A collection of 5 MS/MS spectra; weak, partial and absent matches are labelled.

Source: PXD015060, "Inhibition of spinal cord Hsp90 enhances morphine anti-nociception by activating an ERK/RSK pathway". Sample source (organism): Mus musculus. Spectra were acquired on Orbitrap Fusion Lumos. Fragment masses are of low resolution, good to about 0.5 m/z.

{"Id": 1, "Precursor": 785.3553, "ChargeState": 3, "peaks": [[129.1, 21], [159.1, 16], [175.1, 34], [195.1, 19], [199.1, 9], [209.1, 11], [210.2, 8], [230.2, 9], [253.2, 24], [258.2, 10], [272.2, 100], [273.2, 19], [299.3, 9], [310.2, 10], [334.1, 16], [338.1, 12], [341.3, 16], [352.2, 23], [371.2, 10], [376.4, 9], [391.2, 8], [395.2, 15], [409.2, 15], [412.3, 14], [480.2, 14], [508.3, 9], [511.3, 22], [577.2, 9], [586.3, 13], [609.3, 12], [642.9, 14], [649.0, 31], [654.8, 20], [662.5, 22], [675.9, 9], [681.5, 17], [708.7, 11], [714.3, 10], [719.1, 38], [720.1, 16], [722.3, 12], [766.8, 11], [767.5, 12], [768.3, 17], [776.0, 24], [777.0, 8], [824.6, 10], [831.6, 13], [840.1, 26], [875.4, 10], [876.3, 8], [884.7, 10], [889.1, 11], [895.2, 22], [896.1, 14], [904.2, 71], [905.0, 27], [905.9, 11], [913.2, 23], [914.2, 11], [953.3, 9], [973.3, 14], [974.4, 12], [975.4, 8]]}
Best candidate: VDHGAEIITQS[Phospho]PSRSSVAS[Phospho]PR (less likely, 35%) or VDHGAEIITQSPS[Phospho]RSSVAS[Phospho]PR (less likely, 20%) or VDHGAEIITQSPSRSS[Phospho]VAS[Phospho]PR (less likely, 20%) or VDHGAEIITQSPSRS[Phospho]SVAS[Phospho]PR (less likely, 15%)
These differ only in where the modification sits.
Protein: Microtubule-associated protein 2 (Map2, P20357); Organism: Mus musculus
Assigned peaks (top candidate): 175.1 [y1] | 272.2 [y2] | 352.2 [b3] | 409.2 [b4] | 480.2 [b5] | 722.3 [b7] | 341.3 [y3-H3PO4] | 412.3 [y4-H3PO4] | 511.3 [y5-H3PO4] | 889.1 [y16-H3PO4(2+)] | 334.1 [b3-H2O] | 391.2 [b4-H2O] | 609.3 [y5 or b6] | 824.6 [b16-H3PO4(2+) or y15-H3PO4(2+)]

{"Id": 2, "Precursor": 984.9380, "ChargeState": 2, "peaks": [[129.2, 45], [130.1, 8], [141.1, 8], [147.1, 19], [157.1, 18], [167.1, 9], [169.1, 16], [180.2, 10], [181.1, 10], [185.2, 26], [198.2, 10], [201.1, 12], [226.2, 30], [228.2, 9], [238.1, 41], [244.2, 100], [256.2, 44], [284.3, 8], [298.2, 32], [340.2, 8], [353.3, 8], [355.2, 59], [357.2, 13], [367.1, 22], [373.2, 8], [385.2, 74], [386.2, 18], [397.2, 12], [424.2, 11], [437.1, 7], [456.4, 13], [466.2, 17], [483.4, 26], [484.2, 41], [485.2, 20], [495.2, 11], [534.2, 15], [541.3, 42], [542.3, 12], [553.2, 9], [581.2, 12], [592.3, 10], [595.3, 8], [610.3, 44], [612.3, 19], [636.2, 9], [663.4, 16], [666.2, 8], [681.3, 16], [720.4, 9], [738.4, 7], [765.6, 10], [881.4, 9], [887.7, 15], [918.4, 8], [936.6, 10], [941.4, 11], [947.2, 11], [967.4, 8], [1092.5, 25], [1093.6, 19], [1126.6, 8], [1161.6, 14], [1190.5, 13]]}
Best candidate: SPAEVKS[Phospho]PGEAKS[Phospho]PAEPK (almost certain, 99%)
Bond coverage: 11 of 17; Protein: Neurofilament heavy polypeptide (Nefh, P19246); Organism: Mus musculus
Assigned peaks: 147.1 [y1] | 244.2 [y2] | 373.2 [y3] | 541.3 [y5] | 1190.5 [y11] | 941.4 [y17(2+)] | 185.2 [b2] | 256.2 [b3] | 385.2 [b4] | 484.2 [b5] | 612.3 [b6] | 129.2 [y1-H2O] | 226.2 [y2-H2O] | 355.2 [y3-H2O] | 610.3 [y6-H3PO4] | 738.4 [y7-H3PO4] | 1092.5 [y11-H3PO4] | 167.1 [b2-H2O] | 238.1 [b3-H2O] | 367.1 [b4-H2O] | 466.2 [b5-H2O] | 595.3 [b6-NH3] | 681.3 [b7-H3PO4] | 157.1 [a2] | 228.2 [a3] | 357.2 [a4] | 456.4 [a5] | 386.2 [b4+i] | 542.3 [y5+i]

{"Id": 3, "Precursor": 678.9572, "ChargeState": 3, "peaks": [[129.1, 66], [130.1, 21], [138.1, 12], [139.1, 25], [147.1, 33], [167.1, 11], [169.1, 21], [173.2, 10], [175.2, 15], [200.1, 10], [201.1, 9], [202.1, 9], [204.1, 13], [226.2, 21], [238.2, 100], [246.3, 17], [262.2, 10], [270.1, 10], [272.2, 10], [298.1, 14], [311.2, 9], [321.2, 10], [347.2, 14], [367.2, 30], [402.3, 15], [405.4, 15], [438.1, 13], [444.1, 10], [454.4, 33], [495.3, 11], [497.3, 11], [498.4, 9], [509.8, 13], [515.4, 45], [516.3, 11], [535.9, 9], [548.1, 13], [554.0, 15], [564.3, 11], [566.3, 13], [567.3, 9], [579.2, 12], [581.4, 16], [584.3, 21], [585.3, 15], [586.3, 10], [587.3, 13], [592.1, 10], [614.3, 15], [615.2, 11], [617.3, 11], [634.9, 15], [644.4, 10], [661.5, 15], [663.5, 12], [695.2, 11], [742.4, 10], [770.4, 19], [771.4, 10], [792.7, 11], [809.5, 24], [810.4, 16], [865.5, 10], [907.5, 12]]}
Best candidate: S[Phospho]PAEAKS[Phospho]PAEPKS[Phospho]PATVK (highly likely, 95%)
Bond coverage: 6 of 17; Protein: Neurofilament heavy polypeptide (Nefh, P19246); Organism: Mus musculus
Assigned peaks: 147.1 [y1] | 246.3 [y2] | 347.2 [y3] | 515.4 [y5] | 810.4 [y7] | 907.5 [y8] | 454.4 [y8(2+)] | 129.1 [y1-H2O] | 497.3 [y5-H2O] | 584.3 [y6-H3PO4] | 238.2 [b3-H3PO4] | 566.3 [b6-H3PO4] | 367.2 [b7-H3PO4(2+) or b4-H3PO4] | 809.5 [y8-H3PO4 or b14(2+)] | 516.3 [y5+i]

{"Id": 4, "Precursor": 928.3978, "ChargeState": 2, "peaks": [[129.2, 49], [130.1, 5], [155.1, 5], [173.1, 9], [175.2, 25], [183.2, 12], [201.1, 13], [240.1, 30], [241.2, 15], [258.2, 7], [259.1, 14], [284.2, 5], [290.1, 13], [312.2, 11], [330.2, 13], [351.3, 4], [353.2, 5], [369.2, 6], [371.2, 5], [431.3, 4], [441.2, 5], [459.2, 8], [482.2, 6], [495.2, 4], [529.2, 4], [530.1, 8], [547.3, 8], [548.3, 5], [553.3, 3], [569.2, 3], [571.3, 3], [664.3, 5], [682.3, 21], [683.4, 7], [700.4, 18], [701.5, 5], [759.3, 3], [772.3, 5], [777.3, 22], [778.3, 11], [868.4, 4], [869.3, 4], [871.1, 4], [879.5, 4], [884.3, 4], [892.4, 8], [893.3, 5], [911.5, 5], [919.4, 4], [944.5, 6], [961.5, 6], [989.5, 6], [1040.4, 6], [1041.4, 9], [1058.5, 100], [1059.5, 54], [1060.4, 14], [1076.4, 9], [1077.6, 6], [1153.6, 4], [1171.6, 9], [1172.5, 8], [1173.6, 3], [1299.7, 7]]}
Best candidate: EAEEKLPS[Phospho]DTEKEDR (almost certain, 99%)
Bond coverage: 9 of 14; Protein: Reticulon-4 (Rtn4, Q99P72); Organism: Mus musculus
Assigned peaks: 175.2 [y1] | 290.1 [y2] | 547.3 [y4] | 777.3 [y6] | 892.4 [y7] | 201.1 [b2] | 330.2 [b3] | 459.2 [b4] | 700.4 [b6] | 759.3 [y6-H2O] | 961.5 [y8-H3PO4] | 1041.4 [y8-H2O] | 1058.5 [y9-H3PO4] | 1171.6 [y10-H3PO4] | 1299.7 [y11-H3PO4] | 183.2 [b2-H2O] | 312.2 [b3-H2O] | 441.2 [b4-H2O] | 569.2 [b5-H2O] | 682.3 [b6-H2O] | 173.1 [a2] | 431.3 [a4] | 919.4 [precursor-H2O(2+)] | 701.5 [b6+i] | 778.3 [y6+i] | 893.3 [y7+i] | 1172.5 [y10-H3PO4+i]

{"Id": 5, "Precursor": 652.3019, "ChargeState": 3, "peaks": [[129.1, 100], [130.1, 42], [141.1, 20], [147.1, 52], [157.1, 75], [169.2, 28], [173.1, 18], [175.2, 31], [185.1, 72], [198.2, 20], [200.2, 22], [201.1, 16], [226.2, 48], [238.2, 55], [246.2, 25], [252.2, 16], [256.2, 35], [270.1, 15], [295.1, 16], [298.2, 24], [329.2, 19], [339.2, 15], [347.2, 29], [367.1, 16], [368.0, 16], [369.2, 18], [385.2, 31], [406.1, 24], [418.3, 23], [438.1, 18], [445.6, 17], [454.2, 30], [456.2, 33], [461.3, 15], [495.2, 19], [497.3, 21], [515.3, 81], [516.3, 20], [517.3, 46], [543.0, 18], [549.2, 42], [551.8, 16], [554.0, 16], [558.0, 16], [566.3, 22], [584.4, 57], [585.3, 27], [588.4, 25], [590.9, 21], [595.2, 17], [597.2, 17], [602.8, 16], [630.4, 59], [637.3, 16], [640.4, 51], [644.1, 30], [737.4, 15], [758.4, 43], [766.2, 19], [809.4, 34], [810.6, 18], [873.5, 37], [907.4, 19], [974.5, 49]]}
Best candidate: SPAEAKS[Phospho]PAEPKS[Phospho]PATVK (highly likely, 95%)
Bond coverage: 11 of 17; Protein: Neurofilament heavy polypeptide (Nefh, P19246); Organism: Mus musculus
Assigned peaks: 147.1 [y1] | 246.2 [y2] | 347.2 [y3] | 418.3 [y4] | 515.3 [y5] | 907.4 [y8] | 454.2 [y8(2+)] | 602.8 [y11(2+)] | 185.1 [b2] | 256.2 [b3] | 385.2 [b4] | 456.2 [b5] | 129.1 [y1-H2O] | 329.2 [y3-H2O] | 497.3 [y5-H2O] | 809.4 [y8-H3PO4] | 566.3 [b6-H2O] | 588.4 [b12-H3PO4(2+)] | 157.1 [a2] | 584.4 [b6 or y6-H3PO4] | 637.3 [b12(2+) or y12-H3PO4(2+)] | 516.3 [y5+i] | 810.6 [y8-H3PO4+i]